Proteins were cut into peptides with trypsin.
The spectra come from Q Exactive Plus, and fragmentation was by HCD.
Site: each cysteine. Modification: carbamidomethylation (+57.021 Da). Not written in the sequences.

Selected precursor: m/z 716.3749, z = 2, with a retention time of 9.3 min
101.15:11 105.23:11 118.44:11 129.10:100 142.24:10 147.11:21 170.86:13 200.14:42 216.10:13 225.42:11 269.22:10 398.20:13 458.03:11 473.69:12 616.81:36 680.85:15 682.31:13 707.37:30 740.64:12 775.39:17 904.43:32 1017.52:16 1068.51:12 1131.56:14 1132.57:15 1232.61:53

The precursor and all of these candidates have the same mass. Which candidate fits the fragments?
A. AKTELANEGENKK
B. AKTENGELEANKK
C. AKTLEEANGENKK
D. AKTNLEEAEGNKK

Candidate D. In terms of matched b and y ions, the counts are 6 for A, 6 for B, 6 for C and 9 for D.

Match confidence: very strong
Marked peaks:
y1	147.11
y7	775.39
y8	904.43
y9	1017.52
y10	1131.56
y11	1232.61
y11++	616.81
y12++	680.85
b2	200.14
y1-H2O	129.10
b4-NH3	398.20
parent-H2O++	707.37
int(TN)	216.10
y10 13C	1132.57